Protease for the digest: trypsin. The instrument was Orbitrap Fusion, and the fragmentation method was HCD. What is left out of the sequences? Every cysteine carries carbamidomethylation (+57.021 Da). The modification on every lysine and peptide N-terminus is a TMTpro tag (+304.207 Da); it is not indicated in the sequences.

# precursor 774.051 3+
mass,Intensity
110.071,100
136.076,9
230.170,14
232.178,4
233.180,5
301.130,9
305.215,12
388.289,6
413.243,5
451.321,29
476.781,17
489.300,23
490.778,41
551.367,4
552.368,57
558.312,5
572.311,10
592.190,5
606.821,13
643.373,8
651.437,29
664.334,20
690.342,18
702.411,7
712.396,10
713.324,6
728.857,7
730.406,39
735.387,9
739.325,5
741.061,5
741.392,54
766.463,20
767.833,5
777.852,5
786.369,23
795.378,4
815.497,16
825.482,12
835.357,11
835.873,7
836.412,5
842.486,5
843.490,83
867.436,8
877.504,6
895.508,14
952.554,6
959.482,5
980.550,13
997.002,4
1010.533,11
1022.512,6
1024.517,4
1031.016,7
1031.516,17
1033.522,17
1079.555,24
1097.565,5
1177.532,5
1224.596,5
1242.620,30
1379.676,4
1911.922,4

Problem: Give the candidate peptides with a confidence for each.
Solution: PSPGSLHYS[Phospho]DEDVTK, probability 0.99

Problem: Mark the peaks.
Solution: 110.071 imm(H), 843.490 b6, 552.368 y2, 741.392 parent-H3PO4 3+, 490.778 b7 2+, 730.406 b5, 1242.620 y8-H3PO4, 451.321 y1, 651.437 y3, 1079.555 y7-H3PO4, 786.369 b12-H3PO4 2+, 489.300 b2, 766.463 y4, 664.334 b10-H3PO4 2+, 690.342 y9-H3PO4 2+, 815.497 a6, 895.508 y5, 606.821 b9-H3PO4 2+, 980.550 b7, 305.215 tag ion, 825.482 b6-H2O, 1010.533 y6, 835.357 b12 2+, 712.396 b5-H2O, 572.311 b8 2+, 136.076 imm(Y), 301.130 internal HY, 867.436 y13-H3PO4 2+, 643.373 b4, 728.857 b11-H3PO4 2+, 702.411 a5, 713.324 b10 2+, 877.504 y5-H2O, 952.554 a7, 777.852 b11 2+, 1177.532 y7, 739.325 y9 2+, 1379.676 y9-H3PO4

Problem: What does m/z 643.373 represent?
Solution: That's b4 at m/z 643.373, in other words the first 4 residues (PSPG), charge 1+.

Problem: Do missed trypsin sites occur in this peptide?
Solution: Zero missed sites.

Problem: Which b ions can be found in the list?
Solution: b2, b4, b5, b6, b7, b8, b10, b11 and b12.